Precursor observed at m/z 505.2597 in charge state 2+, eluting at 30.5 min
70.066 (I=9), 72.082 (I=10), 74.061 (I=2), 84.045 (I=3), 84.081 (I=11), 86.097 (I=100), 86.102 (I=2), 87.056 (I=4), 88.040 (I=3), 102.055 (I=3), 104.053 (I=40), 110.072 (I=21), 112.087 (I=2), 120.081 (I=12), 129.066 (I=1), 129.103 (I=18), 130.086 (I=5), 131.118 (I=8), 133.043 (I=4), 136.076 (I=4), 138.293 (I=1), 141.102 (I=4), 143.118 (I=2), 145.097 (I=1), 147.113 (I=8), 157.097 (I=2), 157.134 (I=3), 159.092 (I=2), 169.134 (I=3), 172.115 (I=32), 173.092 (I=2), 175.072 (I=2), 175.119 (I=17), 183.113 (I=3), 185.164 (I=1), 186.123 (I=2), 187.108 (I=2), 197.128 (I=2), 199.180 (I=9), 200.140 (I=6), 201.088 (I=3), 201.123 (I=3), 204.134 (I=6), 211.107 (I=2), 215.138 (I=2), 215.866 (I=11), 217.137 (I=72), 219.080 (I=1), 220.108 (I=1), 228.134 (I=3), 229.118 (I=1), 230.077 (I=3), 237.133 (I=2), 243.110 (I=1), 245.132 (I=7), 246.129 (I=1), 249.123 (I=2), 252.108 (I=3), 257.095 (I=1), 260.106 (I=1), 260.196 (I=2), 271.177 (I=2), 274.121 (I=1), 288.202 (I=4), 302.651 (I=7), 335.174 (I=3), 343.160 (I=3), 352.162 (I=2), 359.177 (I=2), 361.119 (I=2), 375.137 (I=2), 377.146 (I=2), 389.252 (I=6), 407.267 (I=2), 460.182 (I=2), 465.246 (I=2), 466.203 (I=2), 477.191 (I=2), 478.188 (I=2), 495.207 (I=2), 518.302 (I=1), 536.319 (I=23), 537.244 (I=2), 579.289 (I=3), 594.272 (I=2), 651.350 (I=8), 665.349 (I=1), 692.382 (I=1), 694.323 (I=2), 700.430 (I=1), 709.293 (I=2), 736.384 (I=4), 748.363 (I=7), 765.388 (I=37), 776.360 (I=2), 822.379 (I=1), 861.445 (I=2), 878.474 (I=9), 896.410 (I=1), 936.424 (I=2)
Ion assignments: y1 (175.119); y2 (288.202); y3 (389.252); y4 (536.319); y5 (651.350); y6 (765.388); y7 (878.474); b2 (245.132); b3 (359.177); y2-NH3 (271.177); y4-H2O (518.302); y6-NH3 (748.363); y7-NH3 (861.445); a2 (217.137); int TL-H2O (197.128); int LN-CO (200.140); int TL (215.138); int LN (228.134); int ND (230.077); int FT (249.123); int LND (343.160); int NDF (377.146); imm(T) (74.061); imm(L/I) (86.097); imm(N) (87.056); imm(D) (88.040); imm(M) (104.053); imm(R-NH3) (112.087); imm(F) (120.081)
Likeliest peptide: MLNDFTLR
Estimated probability: 99%
Competing matches: none found
Elemental formula: C44H72N12O13S
Error: -1.4 ppm
Bond coverage: 7 of 7
From protein: V-type proton ATPase subunit C (EmuJ_000977100, A0A068YFH0)
Location: 234-241
Organism: Echinococcus multilocularis
Measured neutral mass: 1008.505 Da

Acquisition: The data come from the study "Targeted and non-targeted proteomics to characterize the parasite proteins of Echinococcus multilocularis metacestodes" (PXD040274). Sample organism: Echinococcus multilocularis. The protein sample was treated with trypsin for digestion. Peptide fragmentation: HCD.